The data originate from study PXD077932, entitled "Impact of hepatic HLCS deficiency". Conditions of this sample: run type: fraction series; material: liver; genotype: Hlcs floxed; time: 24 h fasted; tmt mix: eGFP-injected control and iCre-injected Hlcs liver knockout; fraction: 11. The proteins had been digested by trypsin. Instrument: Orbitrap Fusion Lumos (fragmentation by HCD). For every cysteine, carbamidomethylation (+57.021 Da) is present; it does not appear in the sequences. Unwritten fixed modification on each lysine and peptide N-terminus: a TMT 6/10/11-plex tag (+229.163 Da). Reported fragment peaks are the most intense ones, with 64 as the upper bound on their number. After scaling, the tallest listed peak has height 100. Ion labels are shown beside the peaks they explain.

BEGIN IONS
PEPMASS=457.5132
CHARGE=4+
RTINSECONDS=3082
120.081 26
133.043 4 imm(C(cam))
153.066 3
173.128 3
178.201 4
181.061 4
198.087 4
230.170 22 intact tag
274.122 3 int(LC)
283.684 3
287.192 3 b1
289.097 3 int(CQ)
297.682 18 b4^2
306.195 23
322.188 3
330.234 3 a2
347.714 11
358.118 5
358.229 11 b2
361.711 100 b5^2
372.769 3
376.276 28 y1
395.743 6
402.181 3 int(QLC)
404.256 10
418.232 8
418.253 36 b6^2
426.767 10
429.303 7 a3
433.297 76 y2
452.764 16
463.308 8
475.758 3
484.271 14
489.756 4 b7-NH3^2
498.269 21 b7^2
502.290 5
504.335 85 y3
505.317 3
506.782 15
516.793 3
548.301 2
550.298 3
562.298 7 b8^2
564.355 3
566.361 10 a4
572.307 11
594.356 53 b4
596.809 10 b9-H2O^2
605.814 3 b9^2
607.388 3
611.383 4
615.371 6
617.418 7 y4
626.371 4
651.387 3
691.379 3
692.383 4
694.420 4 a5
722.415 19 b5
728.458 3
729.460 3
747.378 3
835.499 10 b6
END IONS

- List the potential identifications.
  1) GAVHQLCQSLAGK [99%]

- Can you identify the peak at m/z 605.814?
  m/z 605.814 is b9^2: the first 9 residues (GAVHQLCQS), charge 2+.

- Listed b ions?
  b1, b2, b4, b5, b6, b7, b8 and b9.

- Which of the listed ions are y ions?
  y1, y2, y3 and y4.

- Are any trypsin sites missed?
  Missed sites: 0.